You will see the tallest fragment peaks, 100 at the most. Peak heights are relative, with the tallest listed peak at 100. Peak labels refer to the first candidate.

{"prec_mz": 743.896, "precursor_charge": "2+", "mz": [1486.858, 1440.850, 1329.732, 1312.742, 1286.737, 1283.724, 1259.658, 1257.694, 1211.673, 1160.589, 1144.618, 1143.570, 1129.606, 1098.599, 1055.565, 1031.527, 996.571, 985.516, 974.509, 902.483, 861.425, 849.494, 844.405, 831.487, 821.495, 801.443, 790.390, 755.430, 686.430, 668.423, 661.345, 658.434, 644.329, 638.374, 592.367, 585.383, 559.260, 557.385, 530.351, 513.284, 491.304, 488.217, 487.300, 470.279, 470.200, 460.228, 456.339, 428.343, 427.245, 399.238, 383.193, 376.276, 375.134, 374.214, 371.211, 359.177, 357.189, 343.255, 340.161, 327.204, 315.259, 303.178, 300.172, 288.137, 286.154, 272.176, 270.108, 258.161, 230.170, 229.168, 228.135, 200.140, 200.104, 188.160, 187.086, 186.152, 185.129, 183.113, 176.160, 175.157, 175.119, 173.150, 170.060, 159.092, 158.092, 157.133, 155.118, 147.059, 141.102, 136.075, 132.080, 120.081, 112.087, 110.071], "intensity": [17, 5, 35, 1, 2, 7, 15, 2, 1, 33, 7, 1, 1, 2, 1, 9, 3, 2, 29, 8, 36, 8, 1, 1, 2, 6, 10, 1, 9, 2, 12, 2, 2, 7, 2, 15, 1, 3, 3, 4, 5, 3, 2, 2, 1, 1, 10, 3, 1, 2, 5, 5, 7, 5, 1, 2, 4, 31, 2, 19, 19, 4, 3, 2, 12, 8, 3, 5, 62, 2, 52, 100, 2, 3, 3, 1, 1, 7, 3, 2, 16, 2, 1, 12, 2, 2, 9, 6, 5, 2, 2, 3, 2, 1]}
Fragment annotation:
112.09: immonium R-NH3
157.13: internal IA-CO
158.09: y1-NH3
159.09: immonium W
175.12: y1
185.13: internal IA
200.10: internal AQ
200.14: a2
228.14: b2
272.18: internal WI-CO
286.15: y2-NH3
288.14: internal C[Propionamide]I
300.17: internal WI
303.18: y2
327.20: b3
357.19: y3-NH3
359.18: internal C[Propionamide]IA
371.21: internal WIA
374.21: y3
375.13: internal AEC[Propionamide]
399.24: internal IVW
470.28: internal VWIA
487.30: y4
488.22: internal IAEC[Propionamide]
513.28: b4
661.35: y5
790.39: y6
844.41: y7-NH3
861.43: y7
974.51: y8
1143.57: y9-NH3
1160.59: y9
1259.66: y10
Peptide call: NIVWIAEC[Propionamide]IAQR
Confidence: almost certain
PTMs: propionamide on C8; Calculated mass: 1485.7762 Da; Cleavages seen: 10 of 11; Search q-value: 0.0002; Taxon: Mus musculus; Observed mass: 1485.777 Da; Order taken from the database: N1-I2

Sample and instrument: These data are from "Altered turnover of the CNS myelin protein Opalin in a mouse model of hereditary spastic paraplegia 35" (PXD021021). The specimen is from Mus musculus. The sample: material: brain myelin; mixed conditions: wild type and FA2H knockout at 6, 13 and 17 months. The peptides come from proteins digested with trypsin. Acquisition instrument: LTQ Orbitrap Velos. Fragment m/z values are singly charged equivalents where a charge could be assigned, and as recorded otherwise.